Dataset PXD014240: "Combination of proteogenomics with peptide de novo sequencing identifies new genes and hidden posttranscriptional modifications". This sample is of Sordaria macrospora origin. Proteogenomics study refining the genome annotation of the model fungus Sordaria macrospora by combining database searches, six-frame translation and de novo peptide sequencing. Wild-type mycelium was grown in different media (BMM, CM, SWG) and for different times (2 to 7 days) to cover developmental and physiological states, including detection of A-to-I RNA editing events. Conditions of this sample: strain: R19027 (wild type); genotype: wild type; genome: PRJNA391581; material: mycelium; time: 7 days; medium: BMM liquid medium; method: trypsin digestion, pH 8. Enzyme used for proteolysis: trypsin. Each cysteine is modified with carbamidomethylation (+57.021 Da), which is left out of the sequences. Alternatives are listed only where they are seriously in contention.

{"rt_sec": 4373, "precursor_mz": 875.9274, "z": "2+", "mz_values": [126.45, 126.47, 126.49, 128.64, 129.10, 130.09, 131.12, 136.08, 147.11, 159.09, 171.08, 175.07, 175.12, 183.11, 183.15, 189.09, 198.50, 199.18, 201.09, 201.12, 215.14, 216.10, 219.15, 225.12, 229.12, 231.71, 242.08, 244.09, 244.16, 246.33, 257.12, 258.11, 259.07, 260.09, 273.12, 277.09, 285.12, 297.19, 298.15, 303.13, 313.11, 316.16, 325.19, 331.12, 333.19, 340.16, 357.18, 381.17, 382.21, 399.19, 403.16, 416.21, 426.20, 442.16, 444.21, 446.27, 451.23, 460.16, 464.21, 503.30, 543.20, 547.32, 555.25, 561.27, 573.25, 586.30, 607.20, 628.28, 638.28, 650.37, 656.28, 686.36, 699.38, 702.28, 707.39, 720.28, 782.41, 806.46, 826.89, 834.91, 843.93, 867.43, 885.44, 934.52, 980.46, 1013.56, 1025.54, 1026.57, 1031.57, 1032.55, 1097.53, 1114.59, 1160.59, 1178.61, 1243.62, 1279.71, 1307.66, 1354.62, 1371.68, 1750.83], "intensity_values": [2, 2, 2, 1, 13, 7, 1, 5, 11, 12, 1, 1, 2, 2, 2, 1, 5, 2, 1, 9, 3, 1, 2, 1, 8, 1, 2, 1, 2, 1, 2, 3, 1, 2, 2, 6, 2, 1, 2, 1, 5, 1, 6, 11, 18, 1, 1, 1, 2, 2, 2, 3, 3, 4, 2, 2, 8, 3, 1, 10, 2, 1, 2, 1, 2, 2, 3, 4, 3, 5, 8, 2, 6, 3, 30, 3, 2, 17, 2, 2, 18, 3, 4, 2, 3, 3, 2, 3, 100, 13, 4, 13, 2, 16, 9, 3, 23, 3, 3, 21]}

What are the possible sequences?
LN(+0.98)SGAEM(+15.99)PQVGFGLWK
Confidence: 98%
Next best: none

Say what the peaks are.
129.10  y1-H2O+
130.09  y1-NH3+
147.11  y1+
159.09  immonium W
201.09  int AE
201.12  a2+
216.10  int SGA
229.12  b2+
242.08  int N(+0.98)SG-H2O
258.11  int GAE
259.07  int EM(+15.99)-H2O
260.09  int N(+0.98)SG
277.09  int EM(+15.99)
316.16  y2-NH3+
325.19  int PQV
331.12  int N(+0.98)SGA
333.19  y2+
382.21  int PQVG
416.21  a5+
426.20  b5-H2O+
444.21  b5+
446.27  y3+
503.30  y4+
555.25  b6-H2O+
573.25  b6+
586.30  int PQVGFG
650.37  y5+
702.28  b7-H2O+
707.39  y6+
720.28  b7+
806.46  y7+
843.93  precursor-CH4SO++
934.52  y8+
1031.57  y9+
1178.61  y10+
1307.66  y11+

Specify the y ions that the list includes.
y1, y2, y3, y4, y5, y6, y7, y8, y9, y10 and y11.

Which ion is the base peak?
What appears at m/z 1031.57 is y9+, namely the last 9 residues (PQVGFGLWK), charge 1+.

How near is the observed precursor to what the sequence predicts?
The calculated m/z equals 875.9271; accordingly, the error equals +0.4 ppm.